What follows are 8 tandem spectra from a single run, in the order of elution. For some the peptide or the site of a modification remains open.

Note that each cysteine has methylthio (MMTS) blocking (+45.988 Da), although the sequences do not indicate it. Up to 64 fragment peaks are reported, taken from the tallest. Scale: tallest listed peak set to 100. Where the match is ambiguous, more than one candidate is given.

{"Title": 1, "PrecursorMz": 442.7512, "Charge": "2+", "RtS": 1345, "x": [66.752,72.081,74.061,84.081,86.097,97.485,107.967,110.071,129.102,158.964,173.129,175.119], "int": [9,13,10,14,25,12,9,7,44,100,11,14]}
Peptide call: KNLQEPR - about even, 40%
Assignments: 84.081 -> Imm-K-NH3; 86.097 -> Imm-L/I; 175.119 -> y1

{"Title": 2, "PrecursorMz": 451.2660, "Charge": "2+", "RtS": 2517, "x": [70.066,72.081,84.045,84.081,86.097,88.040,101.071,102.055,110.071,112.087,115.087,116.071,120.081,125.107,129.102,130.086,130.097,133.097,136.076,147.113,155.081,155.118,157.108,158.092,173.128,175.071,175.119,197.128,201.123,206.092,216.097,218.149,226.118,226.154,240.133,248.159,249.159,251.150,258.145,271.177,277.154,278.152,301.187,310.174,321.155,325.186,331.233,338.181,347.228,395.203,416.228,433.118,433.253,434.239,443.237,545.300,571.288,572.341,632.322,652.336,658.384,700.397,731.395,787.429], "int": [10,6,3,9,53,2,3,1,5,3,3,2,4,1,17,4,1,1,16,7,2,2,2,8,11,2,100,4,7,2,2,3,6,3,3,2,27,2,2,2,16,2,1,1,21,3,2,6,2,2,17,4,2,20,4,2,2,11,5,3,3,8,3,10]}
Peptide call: unassigned

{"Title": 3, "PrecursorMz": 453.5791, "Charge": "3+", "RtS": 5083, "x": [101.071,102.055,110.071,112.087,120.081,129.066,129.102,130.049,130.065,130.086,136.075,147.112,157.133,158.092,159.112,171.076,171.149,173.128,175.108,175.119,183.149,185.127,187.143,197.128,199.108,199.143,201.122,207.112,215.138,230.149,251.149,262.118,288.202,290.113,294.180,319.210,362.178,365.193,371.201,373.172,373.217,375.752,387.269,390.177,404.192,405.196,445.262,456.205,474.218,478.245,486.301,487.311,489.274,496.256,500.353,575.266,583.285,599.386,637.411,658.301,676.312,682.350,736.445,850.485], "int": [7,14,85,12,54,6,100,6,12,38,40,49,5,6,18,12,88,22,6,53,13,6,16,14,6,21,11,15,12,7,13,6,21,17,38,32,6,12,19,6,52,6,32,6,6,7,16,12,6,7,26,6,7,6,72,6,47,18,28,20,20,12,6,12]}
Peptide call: not identified

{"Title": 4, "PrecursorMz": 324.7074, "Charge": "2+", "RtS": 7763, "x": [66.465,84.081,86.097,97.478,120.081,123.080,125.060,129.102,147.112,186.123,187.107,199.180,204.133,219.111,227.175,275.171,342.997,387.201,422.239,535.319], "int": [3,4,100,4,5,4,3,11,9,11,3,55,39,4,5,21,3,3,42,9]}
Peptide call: no reliable match

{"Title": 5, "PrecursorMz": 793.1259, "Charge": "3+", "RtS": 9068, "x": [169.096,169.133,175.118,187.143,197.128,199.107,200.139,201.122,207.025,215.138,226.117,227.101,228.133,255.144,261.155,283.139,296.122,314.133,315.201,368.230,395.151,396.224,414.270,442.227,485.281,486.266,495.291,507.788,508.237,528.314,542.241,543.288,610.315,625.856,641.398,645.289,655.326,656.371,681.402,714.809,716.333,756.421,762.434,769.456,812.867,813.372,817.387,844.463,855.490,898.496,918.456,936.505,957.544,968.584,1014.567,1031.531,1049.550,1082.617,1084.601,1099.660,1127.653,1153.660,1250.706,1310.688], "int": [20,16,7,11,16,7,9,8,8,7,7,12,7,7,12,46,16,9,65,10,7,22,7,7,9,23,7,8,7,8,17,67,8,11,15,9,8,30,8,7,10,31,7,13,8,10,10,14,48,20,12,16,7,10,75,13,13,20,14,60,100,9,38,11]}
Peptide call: no peptide assigned

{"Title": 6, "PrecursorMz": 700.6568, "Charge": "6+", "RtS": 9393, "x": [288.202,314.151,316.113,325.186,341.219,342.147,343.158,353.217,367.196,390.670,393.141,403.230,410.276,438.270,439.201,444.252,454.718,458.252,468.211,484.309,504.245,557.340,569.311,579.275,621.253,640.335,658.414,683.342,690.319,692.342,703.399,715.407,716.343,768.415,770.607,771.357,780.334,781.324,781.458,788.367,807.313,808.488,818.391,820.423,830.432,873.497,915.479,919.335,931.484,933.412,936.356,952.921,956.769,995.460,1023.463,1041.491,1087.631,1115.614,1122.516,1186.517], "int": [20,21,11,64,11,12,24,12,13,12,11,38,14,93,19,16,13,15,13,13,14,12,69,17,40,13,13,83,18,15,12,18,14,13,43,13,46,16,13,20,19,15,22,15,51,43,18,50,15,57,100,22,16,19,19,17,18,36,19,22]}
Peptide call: none found

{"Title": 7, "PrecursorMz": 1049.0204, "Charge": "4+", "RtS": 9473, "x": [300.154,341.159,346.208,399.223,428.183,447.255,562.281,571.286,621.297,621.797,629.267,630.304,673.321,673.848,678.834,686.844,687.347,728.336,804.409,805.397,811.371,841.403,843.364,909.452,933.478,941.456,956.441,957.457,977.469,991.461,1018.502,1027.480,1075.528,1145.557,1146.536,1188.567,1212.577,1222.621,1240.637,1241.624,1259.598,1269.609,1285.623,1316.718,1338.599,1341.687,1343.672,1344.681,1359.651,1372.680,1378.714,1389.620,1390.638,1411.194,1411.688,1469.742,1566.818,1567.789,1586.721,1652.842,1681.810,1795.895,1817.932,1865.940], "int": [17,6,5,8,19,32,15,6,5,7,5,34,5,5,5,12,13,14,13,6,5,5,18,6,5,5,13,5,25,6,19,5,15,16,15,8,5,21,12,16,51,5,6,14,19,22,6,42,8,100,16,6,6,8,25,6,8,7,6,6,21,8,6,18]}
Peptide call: no peptide assigned

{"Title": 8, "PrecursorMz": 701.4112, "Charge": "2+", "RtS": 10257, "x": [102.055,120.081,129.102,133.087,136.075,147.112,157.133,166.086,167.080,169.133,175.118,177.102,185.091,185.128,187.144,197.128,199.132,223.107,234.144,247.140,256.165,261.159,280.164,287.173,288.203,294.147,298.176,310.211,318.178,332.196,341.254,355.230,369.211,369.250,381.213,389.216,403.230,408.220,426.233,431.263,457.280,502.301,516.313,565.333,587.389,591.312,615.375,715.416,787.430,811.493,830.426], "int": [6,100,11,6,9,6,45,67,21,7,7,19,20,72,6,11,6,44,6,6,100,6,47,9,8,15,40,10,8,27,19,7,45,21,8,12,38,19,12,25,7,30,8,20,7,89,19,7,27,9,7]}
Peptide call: unidentified

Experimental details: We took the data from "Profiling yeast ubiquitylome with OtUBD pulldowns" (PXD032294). Source organism: Saccharomyces cerevisiae. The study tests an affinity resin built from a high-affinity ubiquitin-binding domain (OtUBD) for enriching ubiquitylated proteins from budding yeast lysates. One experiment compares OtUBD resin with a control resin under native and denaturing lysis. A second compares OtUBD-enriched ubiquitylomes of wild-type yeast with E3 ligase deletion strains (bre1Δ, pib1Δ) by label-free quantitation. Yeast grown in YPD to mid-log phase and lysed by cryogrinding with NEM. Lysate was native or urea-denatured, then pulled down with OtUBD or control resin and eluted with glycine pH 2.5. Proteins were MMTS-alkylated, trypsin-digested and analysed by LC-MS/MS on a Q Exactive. Experimental condition: material: whole cell lysate, affinity pulldown eluate; medium: YPD; time: mid-exponential phase. Digestion was done with trypsin. Acquisition was done on Q Exactive.